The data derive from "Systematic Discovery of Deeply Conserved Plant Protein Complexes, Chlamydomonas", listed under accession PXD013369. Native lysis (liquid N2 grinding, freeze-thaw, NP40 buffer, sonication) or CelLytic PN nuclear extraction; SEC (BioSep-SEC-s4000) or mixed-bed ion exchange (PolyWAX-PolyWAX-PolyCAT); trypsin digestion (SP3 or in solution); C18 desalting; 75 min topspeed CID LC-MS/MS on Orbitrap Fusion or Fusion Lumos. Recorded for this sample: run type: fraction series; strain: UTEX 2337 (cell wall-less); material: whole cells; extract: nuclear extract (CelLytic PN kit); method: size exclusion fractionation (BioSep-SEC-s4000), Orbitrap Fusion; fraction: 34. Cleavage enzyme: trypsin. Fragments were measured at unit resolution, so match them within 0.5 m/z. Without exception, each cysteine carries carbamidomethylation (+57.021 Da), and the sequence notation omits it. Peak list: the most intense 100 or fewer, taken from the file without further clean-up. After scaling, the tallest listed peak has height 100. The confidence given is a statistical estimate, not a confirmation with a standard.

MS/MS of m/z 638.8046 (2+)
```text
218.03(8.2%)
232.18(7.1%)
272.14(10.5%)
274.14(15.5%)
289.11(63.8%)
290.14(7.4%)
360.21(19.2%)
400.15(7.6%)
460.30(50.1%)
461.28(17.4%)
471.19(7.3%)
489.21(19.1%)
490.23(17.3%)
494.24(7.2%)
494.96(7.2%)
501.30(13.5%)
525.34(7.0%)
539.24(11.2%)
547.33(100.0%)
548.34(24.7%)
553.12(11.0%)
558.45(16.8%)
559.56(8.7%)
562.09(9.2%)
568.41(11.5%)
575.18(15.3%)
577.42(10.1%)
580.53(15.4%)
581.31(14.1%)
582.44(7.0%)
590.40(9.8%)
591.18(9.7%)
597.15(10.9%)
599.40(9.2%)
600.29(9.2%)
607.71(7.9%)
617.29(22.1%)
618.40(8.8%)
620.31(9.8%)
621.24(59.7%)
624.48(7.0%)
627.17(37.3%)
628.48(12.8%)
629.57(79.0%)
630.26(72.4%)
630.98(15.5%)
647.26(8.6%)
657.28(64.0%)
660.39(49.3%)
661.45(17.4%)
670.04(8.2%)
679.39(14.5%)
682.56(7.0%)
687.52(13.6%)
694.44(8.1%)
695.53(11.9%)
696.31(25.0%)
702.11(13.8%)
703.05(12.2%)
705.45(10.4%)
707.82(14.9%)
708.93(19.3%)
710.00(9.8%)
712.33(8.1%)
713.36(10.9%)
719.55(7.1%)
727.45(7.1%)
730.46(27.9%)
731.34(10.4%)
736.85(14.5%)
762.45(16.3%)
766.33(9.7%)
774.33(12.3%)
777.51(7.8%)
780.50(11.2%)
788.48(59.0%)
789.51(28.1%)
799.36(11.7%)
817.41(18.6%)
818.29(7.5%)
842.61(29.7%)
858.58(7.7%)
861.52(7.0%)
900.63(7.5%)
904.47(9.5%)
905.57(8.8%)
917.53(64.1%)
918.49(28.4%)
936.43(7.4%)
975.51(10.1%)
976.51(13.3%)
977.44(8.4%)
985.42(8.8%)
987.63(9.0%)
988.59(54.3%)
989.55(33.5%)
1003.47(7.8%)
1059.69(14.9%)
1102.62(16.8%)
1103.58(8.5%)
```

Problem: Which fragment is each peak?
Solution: 547.33 = y4; 629.57 = precursor-H2O++; 917.53 = y7; 289.11 = b3; 788.48 = y6; 988.59 = y8; 460.30 = y3; 660.39 = y5; 989.55 = y8 13C; 918.49 = y7 13C; 789.51 = y6 13C; 730.46 = b7; 548.34 = y4 13C; 617.29 = b6; 360.21 = b4; 489.21 = b5; 817.41 = b8; 661.45 = y5 13C; 461.28 = y3 13C; 1102.62 = b10; 274.14 = y2; 1059.69 = y9; 799.36 = b8-H2O; 713.36 = b7-NH3; 731.34 = b7 13C; 600.29 = b6-NH3; 618.40 = b6 13C; 985.42 = b9-H2O; 1103.58 = b10 13C; 218.03 = b2; 712.33 = b7-H2O; 1003.47 = b9; 818.29 = b8 13C; 900.63 = y7-NH3; 471.19 = b5-H2O; 494.96 = y8++

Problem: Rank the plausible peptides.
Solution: CGAAEQLSWVR 0.99

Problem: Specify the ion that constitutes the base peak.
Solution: m/z 547.33 is due to y4, that is, the last 4 residues (SWVR), charge 1+.

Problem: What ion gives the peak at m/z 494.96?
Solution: What appears at m/z 494.96 is y8++, namely the last 8 residues (AEQLSWVR), charge 2+.